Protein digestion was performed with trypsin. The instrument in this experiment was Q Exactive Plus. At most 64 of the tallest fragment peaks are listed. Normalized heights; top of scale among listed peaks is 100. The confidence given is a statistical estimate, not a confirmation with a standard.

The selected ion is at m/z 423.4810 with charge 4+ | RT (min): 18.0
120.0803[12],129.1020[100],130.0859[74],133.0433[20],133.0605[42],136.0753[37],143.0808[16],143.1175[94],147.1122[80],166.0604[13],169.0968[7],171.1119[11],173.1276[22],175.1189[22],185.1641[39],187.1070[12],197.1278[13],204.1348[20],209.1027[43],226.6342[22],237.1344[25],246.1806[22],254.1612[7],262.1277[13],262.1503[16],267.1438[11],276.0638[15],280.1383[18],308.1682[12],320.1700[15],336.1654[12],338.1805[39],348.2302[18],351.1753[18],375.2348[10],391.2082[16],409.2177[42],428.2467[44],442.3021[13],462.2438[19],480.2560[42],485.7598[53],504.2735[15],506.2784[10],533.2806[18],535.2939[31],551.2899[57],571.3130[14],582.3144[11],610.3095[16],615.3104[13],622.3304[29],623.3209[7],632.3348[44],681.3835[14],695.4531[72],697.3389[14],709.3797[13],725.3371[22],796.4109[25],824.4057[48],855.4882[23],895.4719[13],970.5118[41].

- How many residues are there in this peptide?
  Peptide length = 16 residues.

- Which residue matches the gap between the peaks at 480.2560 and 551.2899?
  Subtraction gives 71.0339, which matches the residue mass of alanine (A) (71.0371).

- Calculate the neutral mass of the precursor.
  Using (m/z − 1.00728) × 4, the mass is 1689.895 Da.

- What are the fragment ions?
  y1+ (147.1122); y2+ (246.1806); y3++ (173.1276); y4+ (442.3021); y6+ (695.4531); y6++ (348.2302); y7+ (855.4882); y7++ (428.2467); y8+ (970.5118); y8++ (485.7598); y9++ (535.2939); b3+ (338.1805); b4+ (409.2177); b5+ (480.2560); b6+ (551.2899); b7+ (622.3304); y1-H2O+ (129.1020); y1-NH3+ (130.0859); b3-H2O+ (320.1700); b4-H2O+ (391.2082); b5-H2O+ (462.2438); b6-H2O+ (533.2806); b6-H2O++ (267.1438); AA internal (143.0808); AV-CO internal (143.1175); AV internal (171.1119); PV internal (197.1278); HA internal (209.1027); VH internal (237.1344); PR internal (254.1612); DC(cam) internal (276.0638); HAA internal (280.1383); VHA internal (308.1682); HAAA internal (351.1753); imm. C(cam) (133.0433)

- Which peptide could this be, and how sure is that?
  1. TVHAAAAVDC(cam)PRPVVK (99%)

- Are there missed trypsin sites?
  No missed sites.